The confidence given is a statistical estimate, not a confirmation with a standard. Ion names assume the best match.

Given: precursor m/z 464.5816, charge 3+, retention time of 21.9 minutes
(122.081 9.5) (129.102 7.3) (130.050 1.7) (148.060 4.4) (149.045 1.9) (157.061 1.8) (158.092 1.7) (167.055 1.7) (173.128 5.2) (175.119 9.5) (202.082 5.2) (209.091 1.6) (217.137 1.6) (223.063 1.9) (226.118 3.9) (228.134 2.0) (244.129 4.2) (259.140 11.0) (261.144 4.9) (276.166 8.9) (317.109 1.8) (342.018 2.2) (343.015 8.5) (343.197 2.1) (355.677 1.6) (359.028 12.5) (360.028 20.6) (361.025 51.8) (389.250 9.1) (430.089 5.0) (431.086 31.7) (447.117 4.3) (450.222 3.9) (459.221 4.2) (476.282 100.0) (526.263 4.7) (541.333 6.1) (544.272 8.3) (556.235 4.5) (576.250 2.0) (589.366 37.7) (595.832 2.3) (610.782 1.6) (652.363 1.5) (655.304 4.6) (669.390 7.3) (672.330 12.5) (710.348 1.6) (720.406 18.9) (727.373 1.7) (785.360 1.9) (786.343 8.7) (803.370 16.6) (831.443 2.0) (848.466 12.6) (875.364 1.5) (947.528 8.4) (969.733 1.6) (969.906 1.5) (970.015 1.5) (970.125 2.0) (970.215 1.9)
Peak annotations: y1-NH3 158.092, y1 175.119, b2 202.082, internal VQ 228.134, internal DK 244.129, y2-NH3 259.140, y2 276.166, b3 317.109, internal DKV 343.197, y3 389.250, b8-NH3(2+) 450.222, y4 476.282, b5-H2O 526.263, b5 544.272, y5 589.366, y10(2+) 595.832, b6-NH3 655.304, b6 672.330, y6 720.406, b7-H2O 785.360, b7-NH3 786.343, b7 803.370, y7-NH3 831.443, y7 848.466, y8 947.528
Interpretation: SNDKVQMISITR
Match probability: 99%
Mods: none
Formula: C57H102N18O20S
Explained intensity: 57%
Backbone bonds with an ion: 10 of 11
Source protein: Annexin (SS50377_10477, V6LZS9)
Protein positions: 32-43
Neutral mass: 1390.723 Da

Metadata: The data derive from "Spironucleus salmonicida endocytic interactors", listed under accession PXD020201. This one is from Spironucleus salmonicida. Recorded for this sample: extract: native anti-HA co-immunoprecipitation eluate. For digestion, trypsin was used. Mass spectrometer: Orbitrap Fusion Lumos.